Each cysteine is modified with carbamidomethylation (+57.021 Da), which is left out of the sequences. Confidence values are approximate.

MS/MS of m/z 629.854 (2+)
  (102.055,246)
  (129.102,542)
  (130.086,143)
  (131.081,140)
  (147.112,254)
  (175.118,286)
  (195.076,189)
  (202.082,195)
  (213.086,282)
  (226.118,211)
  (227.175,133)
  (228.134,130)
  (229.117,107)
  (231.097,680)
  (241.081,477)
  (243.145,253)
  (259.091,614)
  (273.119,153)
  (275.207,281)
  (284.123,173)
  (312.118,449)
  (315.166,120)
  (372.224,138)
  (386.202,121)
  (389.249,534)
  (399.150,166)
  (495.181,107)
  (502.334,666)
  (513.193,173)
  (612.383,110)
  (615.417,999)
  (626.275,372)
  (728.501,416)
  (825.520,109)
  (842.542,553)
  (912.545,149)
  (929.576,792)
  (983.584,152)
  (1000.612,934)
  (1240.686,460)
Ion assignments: [(147.112, "y1 +K"), (275.207, "y2 +K"), (389.249, "y3 +N"), (502.334, "y4 +L"), (615.417, "y5 +L"), (728.501, "y6 +I"), (842.542, "y7 +N"), (929.576, "y8 +S"), (1000.612, "y9 +A"), (259.091, "b2 +EE"), (129.102, "y1-H2O"), (130.086, "y1-NH3"), (372.224, "y3-NH3"), (825.520, "y7-NH3"), (912.545, "y8-NH3"), (983.584, "y9-NH3"), (241.081, "b2-H2O"), (312.118, "b3-H2O"), (399.150, "b4-H2O"), (513.193, "b5-H2O"), (626.275, "b6-H2O"), (102.055, "a1"), (231.097, "a2"), (202.082, "int(SN)"), (227.175, "int(IL)"), (228.134, "int(NI)"), (243.145, "int(NK)"), (273.119, "int(ASN)"), (315.166, "int(SNI)"), (386.202, "int(ASNI)")]
Rank 1: EEASNILLNKK, probability 99%
Chemical formula: C54H95N15O19 | Calculated mass: 1257.6929 Da | Share of listed intensity explained: 84% | Backbone bonds with an ion: 9 of 10 | Species: Homo sapiens | Neutral mass: 1257.693 Da | Order not fixed by the main ion series: none

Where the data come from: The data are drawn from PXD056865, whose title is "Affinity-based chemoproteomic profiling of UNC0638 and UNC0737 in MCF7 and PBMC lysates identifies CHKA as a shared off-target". The sample is from Homo sapiens. Protein cleavage by trypsin. Measurements were performed with Q Exactive as the instrument. Fragments with a clear isotope pattern were recalculated as singly charged ions.